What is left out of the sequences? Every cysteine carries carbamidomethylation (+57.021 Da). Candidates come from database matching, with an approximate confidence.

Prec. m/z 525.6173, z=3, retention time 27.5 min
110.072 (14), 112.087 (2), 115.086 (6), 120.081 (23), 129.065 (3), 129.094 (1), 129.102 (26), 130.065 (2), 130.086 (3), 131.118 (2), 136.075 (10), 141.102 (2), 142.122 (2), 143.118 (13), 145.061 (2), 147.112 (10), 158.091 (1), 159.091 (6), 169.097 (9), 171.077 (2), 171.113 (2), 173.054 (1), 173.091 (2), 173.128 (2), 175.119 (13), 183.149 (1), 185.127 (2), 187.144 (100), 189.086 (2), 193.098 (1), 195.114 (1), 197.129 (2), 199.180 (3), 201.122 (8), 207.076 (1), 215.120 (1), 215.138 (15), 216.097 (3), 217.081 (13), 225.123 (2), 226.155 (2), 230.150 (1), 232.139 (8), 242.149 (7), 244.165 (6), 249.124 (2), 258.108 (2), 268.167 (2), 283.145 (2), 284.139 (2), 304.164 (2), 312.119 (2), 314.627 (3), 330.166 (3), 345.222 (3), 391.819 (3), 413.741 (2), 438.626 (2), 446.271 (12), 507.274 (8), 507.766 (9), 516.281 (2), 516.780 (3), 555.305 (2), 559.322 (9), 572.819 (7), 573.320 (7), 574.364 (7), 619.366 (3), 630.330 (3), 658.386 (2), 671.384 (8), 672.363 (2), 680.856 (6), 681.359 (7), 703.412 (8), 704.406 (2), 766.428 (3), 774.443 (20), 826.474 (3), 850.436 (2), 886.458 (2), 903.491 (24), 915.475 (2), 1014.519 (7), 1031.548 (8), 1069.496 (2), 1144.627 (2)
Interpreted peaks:
y1	175.119
y2	232.139
y3	345.222
y4	446.271
y5	574.364
y6	703.412
y7	774.443
y8	903.491
y9	1031.548
y9²⁺	516.281
y10	1144.627
y10²⁺	572.819
y11²⁺	630.330
y12²⁺	680.856
b2	215.138
b6	672.363
y1-NH3	158.091
y8-NH3	886.458
y9-NH3	1014.519
y9-H2O²⁺	507.274
y9-NH3²⁺	507.766
b2-H2O	197.129
a2	187.144
IG-CO internal	143.118
IG internal	171.113
TD-CO internal	189.086
TD internal	217.081
KT internal	230.150
LQ internal	242.149
QE internal	258.108
LTD internal	330.166
imm. R-NH3	112.087
y10²⁺ M+1	573.320
y12²⁺ M+1	681.359
Possible identities:
1. TLTDLQEAEKTIGR, probability 99%
Chemical formula: C66H115N19O25; Precursor mass error: -0.7 ppm; From protein: Protein phosphatase 1 regulatory subunit 12A (PPP1R12A, O14974); Protein positions: 700-713; Protein's organism: Homo sapiens; Precursor neutral mass: 1573.830 Da; Residues the ladder does not order: T1-L2

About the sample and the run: organism=Homo sapiens. Experimental condition: material: lung tissue; clinical group: lung squamous cell carcinoma tumor; method: label-free LC-MS/MS, Q Exactive, basic reversed-phase fractionation; fraction: bRPLC fraction 09. Fragment ions were generated by HCD.